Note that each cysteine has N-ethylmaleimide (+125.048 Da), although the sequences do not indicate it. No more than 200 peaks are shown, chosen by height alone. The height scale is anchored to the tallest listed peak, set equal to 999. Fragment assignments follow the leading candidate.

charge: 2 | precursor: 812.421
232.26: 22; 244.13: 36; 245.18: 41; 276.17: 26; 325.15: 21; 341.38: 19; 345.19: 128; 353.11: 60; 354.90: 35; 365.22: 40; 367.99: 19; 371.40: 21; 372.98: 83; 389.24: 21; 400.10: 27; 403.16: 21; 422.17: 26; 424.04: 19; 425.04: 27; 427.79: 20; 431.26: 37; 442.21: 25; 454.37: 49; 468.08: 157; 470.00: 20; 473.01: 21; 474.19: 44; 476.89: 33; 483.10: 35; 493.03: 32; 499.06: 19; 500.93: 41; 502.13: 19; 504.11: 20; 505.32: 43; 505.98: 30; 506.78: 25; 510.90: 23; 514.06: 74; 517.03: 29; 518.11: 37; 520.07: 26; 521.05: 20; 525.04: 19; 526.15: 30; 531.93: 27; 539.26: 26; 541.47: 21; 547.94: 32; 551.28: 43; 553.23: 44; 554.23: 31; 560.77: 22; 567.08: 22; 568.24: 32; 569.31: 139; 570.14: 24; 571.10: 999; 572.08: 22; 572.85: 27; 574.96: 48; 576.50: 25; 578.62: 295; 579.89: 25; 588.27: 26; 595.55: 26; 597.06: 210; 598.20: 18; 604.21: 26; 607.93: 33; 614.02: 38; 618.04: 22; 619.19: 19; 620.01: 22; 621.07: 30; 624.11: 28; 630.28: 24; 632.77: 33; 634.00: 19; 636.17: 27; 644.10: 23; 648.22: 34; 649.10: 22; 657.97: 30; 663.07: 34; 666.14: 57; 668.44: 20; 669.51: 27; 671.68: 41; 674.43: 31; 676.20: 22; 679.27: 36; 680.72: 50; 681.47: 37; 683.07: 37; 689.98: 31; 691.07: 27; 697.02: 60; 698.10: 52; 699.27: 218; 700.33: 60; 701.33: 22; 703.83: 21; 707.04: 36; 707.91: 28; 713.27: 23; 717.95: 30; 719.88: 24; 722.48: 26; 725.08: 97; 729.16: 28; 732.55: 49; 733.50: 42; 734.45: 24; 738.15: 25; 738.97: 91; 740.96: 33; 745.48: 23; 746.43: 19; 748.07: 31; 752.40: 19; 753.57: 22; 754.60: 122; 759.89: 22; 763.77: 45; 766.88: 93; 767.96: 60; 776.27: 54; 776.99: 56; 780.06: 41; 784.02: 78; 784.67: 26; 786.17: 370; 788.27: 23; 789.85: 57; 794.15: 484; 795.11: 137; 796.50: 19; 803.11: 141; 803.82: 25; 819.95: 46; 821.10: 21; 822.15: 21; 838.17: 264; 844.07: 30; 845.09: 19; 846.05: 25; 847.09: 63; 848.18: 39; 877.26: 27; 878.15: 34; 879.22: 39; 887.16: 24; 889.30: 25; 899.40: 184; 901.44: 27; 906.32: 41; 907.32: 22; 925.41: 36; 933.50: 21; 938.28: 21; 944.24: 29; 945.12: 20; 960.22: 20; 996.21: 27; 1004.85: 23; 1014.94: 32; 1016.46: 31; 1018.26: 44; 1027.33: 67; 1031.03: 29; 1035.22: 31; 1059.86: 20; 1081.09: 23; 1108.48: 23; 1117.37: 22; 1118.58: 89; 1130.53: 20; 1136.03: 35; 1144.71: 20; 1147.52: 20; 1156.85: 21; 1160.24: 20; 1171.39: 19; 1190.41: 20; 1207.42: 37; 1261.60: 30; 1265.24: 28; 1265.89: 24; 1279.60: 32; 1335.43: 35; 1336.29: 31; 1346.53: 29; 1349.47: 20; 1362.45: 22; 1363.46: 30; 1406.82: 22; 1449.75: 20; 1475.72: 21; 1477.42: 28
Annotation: 345.19 -> y3 +IGR, 571.10 -> y5 +PE, 699.27 -> y6 +K, 786.17 -> y7 +S, 899.40 -> y8 +L, 578.62 -> y10++ +EQ, 353.11 -> b4, 468.08 -> b5 +D, 597.06 -> b6 +E, 725.08 -> b7 +Q, 838.17 -> b8 +L, 803.11 -> precursor-H2O++, 572.08 -> y5 isotope, 598.20 -> b6 isotope
Candidate: [-17.0265]-QLGADEQLSKPEIGR, probability 99%
Modifications: cyclisation to pyroglutamate on the N-terminus; Cleavages seen: 8 of 14; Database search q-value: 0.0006; Neutral mass: 1622.827 Da; Order not shown by the fragments: Q1-A4, P11-E12, I13-R15

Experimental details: The digestion used trypsin. Acquisition details: instrument Orbitrap Fusion Lumos, fragmentation CID. Low-resolution MS/MS; allow 0.5 m/z on fragment masses.